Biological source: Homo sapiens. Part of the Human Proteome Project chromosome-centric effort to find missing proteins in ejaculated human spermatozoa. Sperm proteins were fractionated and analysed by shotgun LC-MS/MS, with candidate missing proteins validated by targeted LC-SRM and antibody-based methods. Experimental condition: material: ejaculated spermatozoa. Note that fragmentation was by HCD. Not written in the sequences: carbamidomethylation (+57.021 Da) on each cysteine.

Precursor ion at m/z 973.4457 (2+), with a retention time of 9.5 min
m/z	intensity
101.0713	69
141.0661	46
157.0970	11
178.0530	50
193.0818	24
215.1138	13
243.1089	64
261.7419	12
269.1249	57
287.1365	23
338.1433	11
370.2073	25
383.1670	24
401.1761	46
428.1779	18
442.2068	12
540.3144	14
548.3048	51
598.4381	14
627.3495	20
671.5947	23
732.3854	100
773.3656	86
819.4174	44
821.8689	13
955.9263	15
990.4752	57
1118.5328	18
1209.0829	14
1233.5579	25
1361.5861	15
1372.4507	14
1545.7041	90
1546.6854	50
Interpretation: GTQNPSQDQGNSPSGKGISS - low or GTQNPSQDQGNSPSGKGLSS - low
Leucine and isoleucine cannot be told apart here.
Fragment assignments, taking the likeliest candidate:
101.0713,imm(Q)
141.0661,b2-H2O
193.0818,y2
215.1138,internal-QN-CO
243.1089,internal-QN
269.1249,b3-H2O
287.1365,b3
370.2073,internal-PSGK
383.1670,b4-H2O
401.1761,b4
428.1779,internal-PSQD
540.3144,internal-PSGKGI
548.3048,y6
732.3854,y8
773.3656,y16++
819.4174,y9
821.8689,y17-NH3++
990.4752,y11
1118.5328,y12
1233.5579,y13
1545.7041,y16